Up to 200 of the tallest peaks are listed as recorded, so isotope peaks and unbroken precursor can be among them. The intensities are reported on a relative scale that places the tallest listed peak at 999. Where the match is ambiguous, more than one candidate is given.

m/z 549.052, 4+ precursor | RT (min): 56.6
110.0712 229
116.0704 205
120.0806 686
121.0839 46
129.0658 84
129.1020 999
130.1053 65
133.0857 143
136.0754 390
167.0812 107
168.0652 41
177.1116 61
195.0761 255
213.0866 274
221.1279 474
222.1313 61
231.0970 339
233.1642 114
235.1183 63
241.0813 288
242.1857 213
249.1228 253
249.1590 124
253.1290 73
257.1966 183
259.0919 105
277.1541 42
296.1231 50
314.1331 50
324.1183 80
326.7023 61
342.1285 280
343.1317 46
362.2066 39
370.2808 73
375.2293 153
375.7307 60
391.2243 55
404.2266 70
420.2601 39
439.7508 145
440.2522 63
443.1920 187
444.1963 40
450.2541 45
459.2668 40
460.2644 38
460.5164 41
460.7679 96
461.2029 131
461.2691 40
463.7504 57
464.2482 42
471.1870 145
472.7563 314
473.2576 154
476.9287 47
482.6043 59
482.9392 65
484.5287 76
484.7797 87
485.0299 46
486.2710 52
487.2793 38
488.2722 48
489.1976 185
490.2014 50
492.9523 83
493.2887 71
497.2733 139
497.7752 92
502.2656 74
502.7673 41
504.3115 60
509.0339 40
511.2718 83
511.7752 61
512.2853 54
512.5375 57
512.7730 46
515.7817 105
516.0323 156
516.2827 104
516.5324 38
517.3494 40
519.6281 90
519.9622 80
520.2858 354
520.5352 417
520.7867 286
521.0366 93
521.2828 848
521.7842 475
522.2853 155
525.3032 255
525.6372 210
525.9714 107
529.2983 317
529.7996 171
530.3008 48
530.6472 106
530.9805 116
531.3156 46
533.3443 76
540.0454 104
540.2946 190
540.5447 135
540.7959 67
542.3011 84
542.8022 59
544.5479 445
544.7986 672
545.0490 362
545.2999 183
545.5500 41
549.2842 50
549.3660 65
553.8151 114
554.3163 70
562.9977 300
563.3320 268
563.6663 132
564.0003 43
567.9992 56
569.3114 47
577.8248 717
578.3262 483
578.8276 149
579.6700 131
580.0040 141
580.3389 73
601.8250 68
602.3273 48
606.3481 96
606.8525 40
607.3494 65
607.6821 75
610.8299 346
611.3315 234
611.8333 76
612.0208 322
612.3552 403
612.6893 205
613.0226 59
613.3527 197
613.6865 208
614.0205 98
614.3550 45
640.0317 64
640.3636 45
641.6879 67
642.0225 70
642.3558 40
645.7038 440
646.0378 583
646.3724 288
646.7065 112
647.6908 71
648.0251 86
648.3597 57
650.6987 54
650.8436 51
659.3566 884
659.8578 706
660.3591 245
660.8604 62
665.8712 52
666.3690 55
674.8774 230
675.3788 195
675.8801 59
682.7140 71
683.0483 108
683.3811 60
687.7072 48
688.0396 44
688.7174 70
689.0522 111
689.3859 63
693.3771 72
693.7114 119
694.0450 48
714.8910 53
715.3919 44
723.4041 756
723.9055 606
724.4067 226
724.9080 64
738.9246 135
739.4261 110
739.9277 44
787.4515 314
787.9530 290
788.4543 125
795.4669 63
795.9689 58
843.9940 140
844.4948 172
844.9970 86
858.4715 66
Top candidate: EETFLKKYLYEIARRHP
Confidence: almost certain
Close rivals: none close
Matched intensity: 62% | Cleavages seen: 13 of 16 | Protein match: Albumin (ALB, P02768) | Order taken from the database: I12-R15
Explained peaks: 110.0712 [H immonium], 116.0704 [y1], 120.0806 [F immonium], 121.0839 [F immonium M+1], 136.0754 [Y immonium], 221.1279 [internal-TF-CO], 222.1313 [internal-TF-CO M+1], 231.0970 [a2], 235.1183 [y2-H2O], 241.0813 [b2-H2O], 242.1857 [internal-LK], 249.1228 [internal-TF], 249.1590 [internal-YL-CO], 253.1290 [y2], 257.1966 [internal-KK], 259.0919 [b2], 277.1541 [internal-YL], 342.1285 [b3-H2O], 343.1317 [b3-H2O M+1], 362.2066 [internal-TFL], 370.2808 [internal-LKK], 375.2293 [y6^2+], 375.7307 [y6^2+ M+1], 420.2601 [internal-KKY], 439.7508 [y7^2+], 440.2522 [y7^2+ M+1], 459.2668 [y14^4+], 482.6043 [y11^3+], 482.9392 [y11^3+ M+1], 484.5287 [y15^4+], 484.7797 [y15^4+ M+1], 485.0299 [y15^4+ M+2], 489.1976 [b4-H2O], 490.2014 [b4-H2O M+1], 511.2718 [b8-H2O^2+], 511.7752 [b8-H2O^2+ M+1], 517.3494 [internal-FLKK], 521.2828 [y8^2+], 521.7842 [y8^2+ M+1], 522.2853 [y8^2+ M+2], 525.3032 [y12^3+], 525.6372 [y12^3+ M+1], 525.9714 [y12^3+ M+2], 533.3443 [internal-LKKY], 544.5479 [prec-H2O^4+], 544.7986 [prec-NH3^4+], 545.0490 [prec-NH3^4+ M+1], 545.2999 [prec-NH3^4+ M+2], 545.5500 [prec-NH3^4+ M+3], 562.9977 [y13^3+], 563.3320 [y13^3+ M+1], 563.6663 [y13^3+ M+2], 564.0003 [y13^3+ M+3], 569.3114 [y9-NH3^2+], 577.8248 [y9^2+], 578.3262 [y9^2+ M+1], 578.8276 [y9^2+ M+2], 612.0208 [y14^3+], 612.3552 [y14^3+ M+1], 612.6893 [y14^3+ M+2], 613.0226 [y14^3+ M+3], 645.7038 [y15^3+], 646.0378 [y15^3+ M+1], 646.3724 [y15^3+ M+2], 646.7065 [y15^3+ M+3], 647.6908 [b15^3+], 648.0251 [b15^3+ M+1], 648.3597 [b15^3+ M+2], 650.8436 [y10-NH3^2+], 659.3566 [y10^2+], 659.8578 [y10^2+ M+1], 660.3591 [y10^2+ M+2], 660.8604 [y10^2+ M+3], 688.7174 [y16^3+], 689.0522 [y16^3+ M+1], 689.3859 [y16^3+ M+2], 693.3771 [b16^3+], 693.7114 [b16^3+ M+1], 694.0450 [b16^3+ M+2], 714.8910 [y11-NH3^2+], 715.3919 [y11-NH3^2+ M+1], 723.4041 [y11^2+], 723.9055 [y11^2+ M+1], 724.4067 [y11^2+ M+2], 724.9080 [y11^2+ M+3], 787.4515 [y12^2+], 787.9530 [y12^2+ M+1], 788.4543 [y12^2+ M+2], 843.9940 [y13^2+], 844.4948 [y13^2+ M+1], 844.9970 [y13^2+ M+2], 858.4715 [b7-H2O]

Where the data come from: Source organism: Homo sapiens. Sample details: material: tumor tissue; clinical group: clear cell renal cell carcinoma; extract: HLA class II peptides (Tü39 and L243 immunoprecipitation). The peptides were measured without protease digestion. The instrument was LTQ Orbitrap, and the fragmentation method was HCD.